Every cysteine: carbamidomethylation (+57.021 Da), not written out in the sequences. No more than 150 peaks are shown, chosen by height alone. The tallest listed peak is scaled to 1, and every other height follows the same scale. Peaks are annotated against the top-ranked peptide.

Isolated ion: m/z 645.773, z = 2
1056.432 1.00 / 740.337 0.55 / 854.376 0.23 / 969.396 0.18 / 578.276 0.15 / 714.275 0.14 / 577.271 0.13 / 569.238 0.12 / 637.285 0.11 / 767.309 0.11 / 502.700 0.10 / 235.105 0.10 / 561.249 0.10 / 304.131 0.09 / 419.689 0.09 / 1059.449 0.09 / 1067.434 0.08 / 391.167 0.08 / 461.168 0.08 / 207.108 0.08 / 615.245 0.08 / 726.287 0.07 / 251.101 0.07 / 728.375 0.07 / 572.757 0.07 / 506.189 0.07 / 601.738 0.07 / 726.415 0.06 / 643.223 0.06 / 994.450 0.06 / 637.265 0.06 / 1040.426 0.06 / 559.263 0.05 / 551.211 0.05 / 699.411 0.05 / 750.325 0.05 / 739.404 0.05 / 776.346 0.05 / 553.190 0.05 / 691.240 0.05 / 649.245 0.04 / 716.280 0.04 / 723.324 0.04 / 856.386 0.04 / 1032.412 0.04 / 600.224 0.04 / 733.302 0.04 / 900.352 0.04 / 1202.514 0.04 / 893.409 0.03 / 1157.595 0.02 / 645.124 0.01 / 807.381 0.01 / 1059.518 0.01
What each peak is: 577.271 = y4+ | 740.337 = y5+ | 854.376 = y6+ | 969.396 = y7+ | 1056.432 = y8+ | 235.105 = b2+ | 551.211 = b5+ | 714.275 = b6+ | 900.352 = b7+ | 559.263 = y4-H2O+ | 723.324 = y5-NH3+ | 601.738 = y9-NH3++ | 304.131 = b3-H2O+ | 207.108 = a2+ | 637.265 = precursor-NH3++ | 251.101 = YS internal
What it could be: {"AYSDNYWESR": "confident, 99%"}
Mods: none; Elemental formula: C57H75N15O20; Theoretical neutral mass: 1289.5313 Da; Intensity explained: 55%; Species: Flavobacterium johnsoniae; Measured neutral mass: 1289.531 Da

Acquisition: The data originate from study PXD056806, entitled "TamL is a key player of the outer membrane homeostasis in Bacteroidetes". The analysed material came from Flavobacterium johnsoniae. Recorded for this sample: medium: CYE medium. Digestion was done with trypsin. Mass spectrometer: timsTOF Pro.